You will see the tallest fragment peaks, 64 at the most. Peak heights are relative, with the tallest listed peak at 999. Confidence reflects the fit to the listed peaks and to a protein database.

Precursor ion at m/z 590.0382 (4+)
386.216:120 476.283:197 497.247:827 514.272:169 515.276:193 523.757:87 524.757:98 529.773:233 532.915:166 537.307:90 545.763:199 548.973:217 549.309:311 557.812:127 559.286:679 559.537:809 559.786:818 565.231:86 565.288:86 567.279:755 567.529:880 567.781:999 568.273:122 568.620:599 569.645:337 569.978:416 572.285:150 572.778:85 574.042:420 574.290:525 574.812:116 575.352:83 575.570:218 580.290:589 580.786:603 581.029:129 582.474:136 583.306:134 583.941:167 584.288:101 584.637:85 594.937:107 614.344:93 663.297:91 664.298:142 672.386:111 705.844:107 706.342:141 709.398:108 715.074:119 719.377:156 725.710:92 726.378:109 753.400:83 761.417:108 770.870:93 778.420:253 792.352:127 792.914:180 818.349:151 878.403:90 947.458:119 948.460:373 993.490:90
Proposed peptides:
* RAM[Oxidation]KVSEEDSKGFDADVSTRL [90%]
Modified residues: oxidation on M3
Theoretical neutral mass: 2356.1329 Da
Mass error: -3.9 ppm
Bonds covered: 5 of 20
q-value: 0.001
Protein match: Mg-protoporphyrin IX chelatase (CHLRE_05g242000v5, A8I531)
Protein positions: 62-82
Order taken from the database: R1-V5, S6-E8, D9-D14, A15-D16, S18-L21
Assigned peaks:
mz,ion
476.28,y4
532.92,b14+++
574.04,precursor-CH4SO++++
574.29,precursor-CH4SO++++ 13C
575.35,y5
594.94,b16+++
705.84,y13++
706.34,y13++ 13C
761.42,y7
878.40,y16++
947.46,b8

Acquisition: The sample under study is from Chlamydomonas reinhardtii. Co-fractionation and crosslinking mass spectrometry to discover conserved protein complexes in Chlamydomonas reinhardtii. A native cell extract was separated by size exclusion chromatography. Each fraction was crosslinked with DSSO and digested with trypsin or chymotrypsin, and each digest was run twice. Sample details: run type: fraction series; strain: UTEX 90; material: whole-cell native extract; treatment: DSSO crosslinking (0.5 mM, 1 hour); extract: size exclusion chromatography fraction of native extract; fraction: SEC fraction 6. Enzyme used for proteolysis: chymotrypsin. Fragmentation: CID; instrument: Orbitrap Fusion Lumos.